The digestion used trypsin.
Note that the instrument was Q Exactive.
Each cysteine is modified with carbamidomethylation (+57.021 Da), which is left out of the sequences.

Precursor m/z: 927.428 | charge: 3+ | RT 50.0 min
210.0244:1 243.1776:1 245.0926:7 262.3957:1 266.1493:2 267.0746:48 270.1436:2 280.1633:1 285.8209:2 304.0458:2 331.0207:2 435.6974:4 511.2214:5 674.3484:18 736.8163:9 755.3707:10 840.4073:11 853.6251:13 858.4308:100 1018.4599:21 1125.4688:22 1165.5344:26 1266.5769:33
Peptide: TSTFTCAGANNYLITFCPSPNTSQK
Certainty: 90%
Elemental formula: C119H182N32O41S2
Monoisotopic mass: 2779.2582 Da
Share of listed intensity explained: 64%
Backbone bonds with an ion: 6 of 24
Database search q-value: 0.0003
Observed mass: 2779.262 Da
Order not fixed by the main ion series: T1-N11, Y12-I14, P18-S19, P20-K25
What each peak is:
ion	m/z
y6+	674.3484
y8+	858.4308
y9+	1018.4599
b11+	1125.4688
y10+	1165.5344
y11+	1266.5769